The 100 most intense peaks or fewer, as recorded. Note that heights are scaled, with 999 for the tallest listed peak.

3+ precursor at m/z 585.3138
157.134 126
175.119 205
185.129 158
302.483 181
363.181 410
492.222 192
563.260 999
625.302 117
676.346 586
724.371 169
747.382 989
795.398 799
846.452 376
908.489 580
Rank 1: VPGNDLQALVALAEGMR - very strong, 99%
PTMs: none; Molecular formula: C75H128N22O24S; Precursor mass error: +0.2 ppm; Order taken from the database: V1-Q7, G15-M16
Fragment matches: y1 175.119 | y3 363.181 | y4 492.222 | y5 563.260 | y6 676.346 | y7 747.382 | y8 846.452 | b7 724.371 | b8 795.398 | b9 908.489 | int AL-CO 157.134 | int AL 185.129

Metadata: Sample source (organism): Microbacterium sp. Conditions of this sample: strain: HG3. Digestion of the proteins employed trypsin. The instrument used was Q Exactive HF.